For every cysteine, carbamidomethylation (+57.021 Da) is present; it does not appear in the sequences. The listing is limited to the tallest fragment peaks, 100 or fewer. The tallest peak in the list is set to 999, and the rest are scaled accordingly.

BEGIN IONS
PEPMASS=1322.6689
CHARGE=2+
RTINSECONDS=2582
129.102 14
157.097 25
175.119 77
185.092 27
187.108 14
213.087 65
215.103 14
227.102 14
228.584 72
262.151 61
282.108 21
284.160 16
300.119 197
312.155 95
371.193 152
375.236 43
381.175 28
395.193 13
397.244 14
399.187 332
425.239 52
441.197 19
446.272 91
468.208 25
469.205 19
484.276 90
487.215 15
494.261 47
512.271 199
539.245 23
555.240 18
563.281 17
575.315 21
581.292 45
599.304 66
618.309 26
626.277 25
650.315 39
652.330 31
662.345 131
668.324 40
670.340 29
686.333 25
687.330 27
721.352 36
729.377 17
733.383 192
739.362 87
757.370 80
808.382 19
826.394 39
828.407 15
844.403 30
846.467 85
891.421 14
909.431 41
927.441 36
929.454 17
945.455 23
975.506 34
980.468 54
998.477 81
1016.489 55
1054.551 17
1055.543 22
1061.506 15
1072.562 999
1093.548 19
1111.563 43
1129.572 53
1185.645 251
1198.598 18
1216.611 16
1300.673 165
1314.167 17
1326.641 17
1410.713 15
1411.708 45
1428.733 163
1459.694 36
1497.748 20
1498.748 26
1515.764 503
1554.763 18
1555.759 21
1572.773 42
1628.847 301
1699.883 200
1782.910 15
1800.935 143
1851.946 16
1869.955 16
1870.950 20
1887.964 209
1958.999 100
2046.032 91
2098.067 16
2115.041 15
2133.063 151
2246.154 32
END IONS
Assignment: SPDVISSASTALSQDIPEIASEALSR 0.99
Elemental formula: C111H186N30O44; Precursor error: -0.3 ppm; Bonds covered: 24 of 25; Protein: Enhancer of mRNA-decapping protein 4 (EDC4, Q6P2E9); Location: 729-754; Protein's organism: Homo sapiens; Neutral mass: 2643.323 Da; Order not shown by the fragments: S1-P2
Peak identities:
  1072.562 y10
  1515.764 y14
  399.187 b4
  1628.847 y15
  1185.645 y11
  1887.964 y18
  1699.883 y16
  512.271 b5
  300.119 b3
  733.383 y7
  1300.673 y12
  1428.733 y13
  371.193 a4
  2133.063 y21
  1800.935 y17
  662.345 y6
  1958.999 y19
  312.155 internal PDV
  2046.032 y20
  446.272 y4
  484.276 a5
  739.362 b8-H2O
  846.467 y8
  998.477 b11-H2O
  757.370 b8
  175.119 y1
  599.304 b6
  213.087 internal PD
  262.151 y2
  1016.489 b11
  1129.572 b12
  425.239 internal PDVI
  494.261 b5-H2O
  1411.708 y13-NH3
  581.292 b6-H2O
  375.236 y3
  1111.563 b12-H2O
  1572.773 b16
  668.324 b7-H2O
  826.394 b9-H2O
  927.441 b10-H2O
  1459.694 b15
  975.506 y9
  2246.154 y22
  844.403 b9
  381.175 b4-H2O
  185.092 b2
  1498.748 y14-NH3
  686.333 b7
  157.097 a2
  945.455 b10
  1055.543 y10-NH3
  1555.759 b16-NH3
  282.108 b3-H2O
  575.315 y5
  1497.748 y14-H2O
  1870.950 y18-NH3
  1198.598 b13-H2O
  1554.763 b16-H2O
  1326.641 b14-H2O
  729.377 a8
  1314.167 p-NH3^2
  1054.551 y10-H2O
  1869.955 y18-H2O
  1216.611 b13
  1410.713 y13-H2O
  2115.041 y21-H2O
  1782.910 y17-H2O
  187.108 internal DV-CO
  227.102 internal PE
  215.103 internal DV

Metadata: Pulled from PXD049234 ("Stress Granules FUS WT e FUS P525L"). Sample origin: Homo sapiens. The sample: material: stress granule immunoprecipitate; genotype: FUS wild type; treatment: anti-GFP pull-down (GFP-G3BP1); stress: sodium arsenite 0.5 mM. The peptides come from proteins digested with trypsin. Instrument: Orbitrap Exploris 480 (fragmentation by HCD).